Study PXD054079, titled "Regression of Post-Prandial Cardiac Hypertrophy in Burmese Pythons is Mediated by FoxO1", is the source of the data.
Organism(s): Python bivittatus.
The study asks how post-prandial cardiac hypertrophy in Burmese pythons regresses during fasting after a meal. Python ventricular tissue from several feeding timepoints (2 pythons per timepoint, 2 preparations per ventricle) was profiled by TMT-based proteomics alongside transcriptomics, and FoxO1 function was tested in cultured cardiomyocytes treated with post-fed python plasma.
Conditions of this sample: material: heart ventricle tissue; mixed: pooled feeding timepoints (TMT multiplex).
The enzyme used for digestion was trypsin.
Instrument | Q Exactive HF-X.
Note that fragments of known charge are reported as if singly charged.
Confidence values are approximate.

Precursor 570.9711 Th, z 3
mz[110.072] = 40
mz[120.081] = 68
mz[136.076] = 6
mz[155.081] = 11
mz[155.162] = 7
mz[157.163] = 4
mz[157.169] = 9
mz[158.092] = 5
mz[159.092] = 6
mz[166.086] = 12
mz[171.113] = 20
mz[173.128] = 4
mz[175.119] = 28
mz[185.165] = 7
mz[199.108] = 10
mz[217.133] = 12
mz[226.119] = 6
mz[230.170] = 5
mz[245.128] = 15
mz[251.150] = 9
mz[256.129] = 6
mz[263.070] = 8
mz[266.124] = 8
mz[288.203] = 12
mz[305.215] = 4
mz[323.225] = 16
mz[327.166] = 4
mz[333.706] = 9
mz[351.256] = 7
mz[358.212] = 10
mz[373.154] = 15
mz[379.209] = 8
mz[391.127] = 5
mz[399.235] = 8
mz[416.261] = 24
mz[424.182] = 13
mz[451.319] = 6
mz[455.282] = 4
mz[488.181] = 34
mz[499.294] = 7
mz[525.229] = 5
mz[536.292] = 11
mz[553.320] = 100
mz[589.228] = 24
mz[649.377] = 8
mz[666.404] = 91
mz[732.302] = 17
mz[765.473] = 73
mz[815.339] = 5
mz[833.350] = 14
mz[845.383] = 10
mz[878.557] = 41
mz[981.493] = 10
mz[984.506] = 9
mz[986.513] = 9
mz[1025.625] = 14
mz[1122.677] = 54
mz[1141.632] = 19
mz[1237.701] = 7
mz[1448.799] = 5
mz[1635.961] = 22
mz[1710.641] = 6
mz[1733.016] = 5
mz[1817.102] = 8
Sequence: TPGAM(ox)DPFLVLHQLR
Reliability: firm, 98%
Mods: oxidation on M5; Precursor error: -0.5 ppm; Share of listed intensity explained: 78%; Cleavages seen: 13 of 14; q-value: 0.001; Precursor neutral mass: 1709.891 Da; Residues whose order the peaks leave open: T1-P2
Fragment assignments:
* 110.072 = Imm-H
* 120.081 = Imm-F
* 155.081 = internal-PG
* 158.092 = y1-17
* 171.113 = a2
* 175.119 = y1
* 199.108 = b2
* 217.133 = internal-PF-28
* 226.119 = internal-PGA
* 245.128 = internal-PF
* 251.150 = internal-LH
* 256.129 = b3
* 263.070 = internal-M(ox)D
* 266.124 = internal-HQ
* 288.203 = y2
* 327.166 = b4
* 333.706 = y5^2
* 358.212 = internal-PFL
* 373.154 = internal-PGAM(ox)
* 379.209 = internal-LHQ
* 391.127 = internal-GAM(ox)D
* 399.235 = y3-17
* 416.261 = y3
* 488.181 = internal-PGAM(ox)D
* 525.229 = b6-64
* 536.292 = y4-17
* 553.320 = y4
* 589.228 = b6
* 649.377 = y5-17
* 666.404 = y5
* 765.473 = y6
* 815.339 = b8-18
* 833.350 = b8
* 878.557 = y7
* 1025.625 = y8
* 1122.677 = y9
* 1237.701 = y10
* 1448.799 = y13-64